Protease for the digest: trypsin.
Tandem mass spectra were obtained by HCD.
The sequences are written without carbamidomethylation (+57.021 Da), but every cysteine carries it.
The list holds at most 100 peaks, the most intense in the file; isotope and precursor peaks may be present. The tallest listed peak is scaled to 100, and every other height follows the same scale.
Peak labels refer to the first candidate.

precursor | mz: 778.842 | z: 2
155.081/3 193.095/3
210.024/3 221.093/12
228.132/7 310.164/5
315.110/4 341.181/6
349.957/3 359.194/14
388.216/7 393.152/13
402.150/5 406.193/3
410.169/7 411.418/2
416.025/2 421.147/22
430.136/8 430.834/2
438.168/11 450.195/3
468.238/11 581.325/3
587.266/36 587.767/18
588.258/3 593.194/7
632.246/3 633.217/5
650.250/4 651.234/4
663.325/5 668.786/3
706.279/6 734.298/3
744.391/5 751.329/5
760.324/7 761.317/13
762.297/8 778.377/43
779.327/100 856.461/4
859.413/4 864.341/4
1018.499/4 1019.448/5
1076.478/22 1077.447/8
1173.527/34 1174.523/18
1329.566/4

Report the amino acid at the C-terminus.
Lysine, i.e. K.

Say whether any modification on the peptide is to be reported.
Modifications to report: none.

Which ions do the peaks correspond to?
ion	m/z
y4	468.238
y5	581.325
y6	744.391
y7	859.413
y8	1019.448
y9	1076.478
y10	1173.527
y10++	587.266
y11++	668.786
b2	221.093
a2	193.095
internal PGC	315.110
internal PGCD	430.136
y10++ iso1	587.767
y10 iso1	1174.523

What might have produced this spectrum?
* YGYPGCDYISAYK	near certain, 99%

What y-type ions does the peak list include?
y4, y5, y6, y7, y8, y9, y10 and y11.